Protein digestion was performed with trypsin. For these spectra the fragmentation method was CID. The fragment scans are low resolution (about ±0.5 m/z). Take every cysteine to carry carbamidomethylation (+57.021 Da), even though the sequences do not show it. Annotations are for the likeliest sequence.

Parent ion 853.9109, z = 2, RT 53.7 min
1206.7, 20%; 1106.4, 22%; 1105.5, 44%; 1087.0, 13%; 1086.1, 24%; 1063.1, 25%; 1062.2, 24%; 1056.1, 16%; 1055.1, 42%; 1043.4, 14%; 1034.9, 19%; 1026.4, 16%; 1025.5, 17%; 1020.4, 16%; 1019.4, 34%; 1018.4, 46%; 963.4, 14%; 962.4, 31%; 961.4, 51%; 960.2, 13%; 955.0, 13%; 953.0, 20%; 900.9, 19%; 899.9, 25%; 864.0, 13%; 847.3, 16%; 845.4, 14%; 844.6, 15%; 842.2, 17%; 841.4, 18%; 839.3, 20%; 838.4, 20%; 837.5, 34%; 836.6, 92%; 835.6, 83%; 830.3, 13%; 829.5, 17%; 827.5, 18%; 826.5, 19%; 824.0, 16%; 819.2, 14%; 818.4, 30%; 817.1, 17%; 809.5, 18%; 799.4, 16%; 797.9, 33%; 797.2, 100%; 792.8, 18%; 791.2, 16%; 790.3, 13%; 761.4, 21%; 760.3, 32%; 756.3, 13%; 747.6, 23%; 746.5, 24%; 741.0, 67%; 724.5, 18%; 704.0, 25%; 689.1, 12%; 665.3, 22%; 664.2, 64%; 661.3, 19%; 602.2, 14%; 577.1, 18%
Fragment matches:
mz,ion
577.1,y5
664.2,y6
961.4,y9
1018.4,y10
1105.5,y11
741.0,y14^2+
797.2,y15^2+
602.2,b5
1043.4,b10
1025.5,b10-18
661.3,a6
665.3,y6 M+1
962.4,y9 M+1
1019.4,y10 M+1
1106.4,y11 M+1
Leading candidate: LIMDESGPSISDSLDK (prob. 0.99)
Precursor error: -0.5 ppm | Intensity explained: 34% | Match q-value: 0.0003